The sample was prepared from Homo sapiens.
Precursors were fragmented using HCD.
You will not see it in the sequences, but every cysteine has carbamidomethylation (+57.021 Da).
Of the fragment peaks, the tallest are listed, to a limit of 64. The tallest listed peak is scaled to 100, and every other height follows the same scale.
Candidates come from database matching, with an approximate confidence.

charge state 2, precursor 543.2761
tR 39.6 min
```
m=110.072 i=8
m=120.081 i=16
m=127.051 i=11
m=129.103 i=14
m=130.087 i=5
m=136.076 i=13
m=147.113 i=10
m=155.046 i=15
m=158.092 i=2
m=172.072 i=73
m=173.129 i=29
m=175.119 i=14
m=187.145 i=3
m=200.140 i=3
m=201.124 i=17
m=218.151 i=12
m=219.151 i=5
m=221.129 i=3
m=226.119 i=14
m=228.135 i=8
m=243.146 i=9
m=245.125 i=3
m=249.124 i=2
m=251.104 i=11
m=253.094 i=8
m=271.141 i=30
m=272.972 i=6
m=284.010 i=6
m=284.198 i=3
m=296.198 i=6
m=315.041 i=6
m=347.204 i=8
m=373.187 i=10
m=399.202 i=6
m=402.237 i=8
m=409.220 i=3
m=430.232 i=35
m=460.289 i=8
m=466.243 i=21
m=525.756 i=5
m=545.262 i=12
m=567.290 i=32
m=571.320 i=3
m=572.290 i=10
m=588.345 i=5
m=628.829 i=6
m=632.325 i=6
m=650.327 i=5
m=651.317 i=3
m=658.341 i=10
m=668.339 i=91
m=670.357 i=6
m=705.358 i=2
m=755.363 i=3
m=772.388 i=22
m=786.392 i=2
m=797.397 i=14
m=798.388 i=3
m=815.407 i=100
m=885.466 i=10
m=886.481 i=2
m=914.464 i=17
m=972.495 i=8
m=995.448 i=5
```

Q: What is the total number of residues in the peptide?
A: Residue count: 10.

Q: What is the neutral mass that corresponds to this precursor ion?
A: 1084.538 Da, calculated as (m/z − 1.00728) × 2.

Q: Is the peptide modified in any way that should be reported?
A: The answer is no.

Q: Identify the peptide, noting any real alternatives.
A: GNVFTTGFSR 99%

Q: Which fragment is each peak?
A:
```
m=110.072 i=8 ?
m=120.081 i=16 imm F
m=127.051 i=11 ?
m=129.103 i=14 ?
m=130.087 i=5 ?
m=136.076 i=13 ?
m=147.113 i=10 ?
m=155.046 i=15 b2-NH3
m=158.092 i=2 y1-NH3
m=172.072 i=73 b2
m=173.129 i=29 ?
m=175.119 i=14 y1
m=187.145 i=3 ?
m=200.140 i=3 ?
m=201.124 i=17 ?
m=218.151 i=12 ?
m=219.151 i=5 ?
m=221.129 i=3 int FT-CO
m=226.119 i=14 ?
m=228.135 i=8 ?
m=243.146 i=9 a3
m=245.125 i=3 y2-NH3
m=249.124 i=2 int FT
m=251.104 i=11 ?
m=253.094 i=8 ?
m=271.141 i=30 b3
m=272.972 i=6 ?
m=284.010 i=6 ?
m=284.198 i=3 ?
m=296.198 i=6 ?
m=315.041 i=6 ?
m=347.204 i=8 ?
m=373.187 i=10 ?
m=399.202 i=6 y7-H2O^2
m=402.237 i=8 ?
m=409.220 i=3 y3
m=430.232 i=35 ?
m=460.289 i=8 ?
m=466.243 i=21 y4
m=525.756 i=5 ?
m=545.262 i=12 ?
m=567.290 i=32 y5
m=571.320 i=3 ?
m=572.290 i=10 ?
m=588.345 i=5 ?
m=628.829 i=6 ?
m=632.325 i=6 ?
m=650.327 i=5 y6-H2O
m=651.317 i=3 y6-NH3
m=658.341 i=10 ?
m=668.339 i=91 y6
m=670.357 i=6 ?
m=705.358 i=2 ?
m=755.363 i=3 ?
m=772.388 i=22 ?
m=786.392 i=2 ?
m=797.397 i=14 y7-H2O
m=798.388 i=3 y7-NH3
m=815.407 i=100 y7
m=885.466 i=10 ?
m=886.481 i=2 ?
m=914.464 i=17 ?
m=972.495 i=8 ?
m=995.448 i=5 ?
```

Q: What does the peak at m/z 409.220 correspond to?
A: The signal at m/z 409.220 corresponds to y3, namely the last 3 residues (FSR), charge 1+.